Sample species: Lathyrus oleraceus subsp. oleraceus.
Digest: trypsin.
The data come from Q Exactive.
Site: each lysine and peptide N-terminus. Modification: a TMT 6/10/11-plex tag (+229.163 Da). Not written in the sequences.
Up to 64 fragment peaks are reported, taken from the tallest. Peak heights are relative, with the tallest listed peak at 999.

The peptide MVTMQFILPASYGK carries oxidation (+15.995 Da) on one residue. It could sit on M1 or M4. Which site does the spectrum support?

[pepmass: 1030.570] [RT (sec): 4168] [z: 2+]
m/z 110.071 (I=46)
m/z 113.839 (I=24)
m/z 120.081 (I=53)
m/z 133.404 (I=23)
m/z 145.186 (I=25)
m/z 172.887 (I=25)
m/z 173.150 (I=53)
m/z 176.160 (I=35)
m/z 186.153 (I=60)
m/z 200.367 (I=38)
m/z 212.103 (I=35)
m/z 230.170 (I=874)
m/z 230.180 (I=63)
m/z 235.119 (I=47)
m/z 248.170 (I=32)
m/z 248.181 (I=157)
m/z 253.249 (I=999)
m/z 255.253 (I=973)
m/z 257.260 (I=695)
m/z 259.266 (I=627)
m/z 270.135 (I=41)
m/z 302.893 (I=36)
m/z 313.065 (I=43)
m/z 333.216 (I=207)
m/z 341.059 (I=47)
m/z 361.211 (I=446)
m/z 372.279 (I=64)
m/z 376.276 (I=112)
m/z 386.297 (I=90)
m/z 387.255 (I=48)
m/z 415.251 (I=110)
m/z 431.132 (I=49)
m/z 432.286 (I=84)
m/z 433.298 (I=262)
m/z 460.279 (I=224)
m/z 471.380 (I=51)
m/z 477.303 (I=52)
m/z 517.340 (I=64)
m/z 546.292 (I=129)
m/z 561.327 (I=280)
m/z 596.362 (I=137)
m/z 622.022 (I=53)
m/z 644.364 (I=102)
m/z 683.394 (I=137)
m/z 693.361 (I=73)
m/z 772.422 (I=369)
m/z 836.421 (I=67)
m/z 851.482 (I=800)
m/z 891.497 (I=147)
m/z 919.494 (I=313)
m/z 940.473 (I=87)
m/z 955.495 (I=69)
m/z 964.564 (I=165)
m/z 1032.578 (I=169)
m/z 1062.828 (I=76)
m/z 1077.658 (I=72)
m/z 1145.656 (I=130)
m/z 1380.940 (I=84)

The observation of b1 at 361.211, b2 at 460.279 and b3 at 561.327 is consistent with M4 and inconsistent with M1. The site is M4: MVTM[Oxidation]QFILPASYGK.

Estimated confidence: almost certain
Ions assigned: 376.276 y1; 433.298 y2; 596.362 y3; 683.394 y4; 851.482 y6; 964.564 y7; 1077.658 y8; 361.211 b1; 460.279 b2; 561.327 b3; 836.421 b5; 644.364 b4-CH4SO; 772.422 b5-CH4SO; 919.494 b6-CH4SO; 1032.578 b7-CH4SO; 1145.656 b8-CH4SO; 333.216 a1; 432.286 a2; 120.081 imm(F); 230.170 intact tag